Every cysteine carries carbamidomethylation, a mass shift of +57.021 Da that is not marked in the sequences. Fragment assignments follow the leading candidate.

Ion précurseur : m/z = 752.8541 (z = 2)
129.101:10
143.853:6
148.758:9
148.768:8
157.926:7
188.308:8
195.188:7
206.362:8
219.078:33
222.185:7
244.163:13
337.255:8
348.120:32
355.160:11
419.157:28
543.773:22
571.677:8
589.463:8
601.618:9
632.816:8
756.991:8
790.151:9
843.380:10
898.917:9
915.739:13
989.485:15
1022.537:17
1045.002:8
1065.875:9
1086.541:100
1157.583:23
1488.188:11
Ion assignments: [(244.16, "y_2 +PK"), (989.49, "y_9"), (1086.54, "y_10 +P"), (543.77, "y_10(2+)"), (1157.58, "y_11 +A"), (219.08, "b_2 +M[Oxidation]A"), (348.12, "b_3 +E"), (419.16, "b_4 +A"), (129.10, "y_1-H2O"), (1022.54, "y_10-CH4SO"), (355.16, "b_4-CH4SO")]
Likeliest peptide: M[Oxidation]AEAPPSEAM[Oxidation]TLPK, probability 0.90
Molecular formula: C63H105N15O23S2; Precursor mass error: -0.8 ppm; Matched intensity: 63%; Backbone bonds with an ion: 5 of 13; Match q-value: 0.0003; Species: Homo sapiens; Measured neutral mass: 1503.694 Da; Order taken from the database: M1-A2, P6-L12, P13-K14

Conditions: Source organism: Homo sapiens. Cleavage enzyme: trypsin. Mass spectrometer: Orbitrap Fusion Lumos. Fragmentation method: HCD.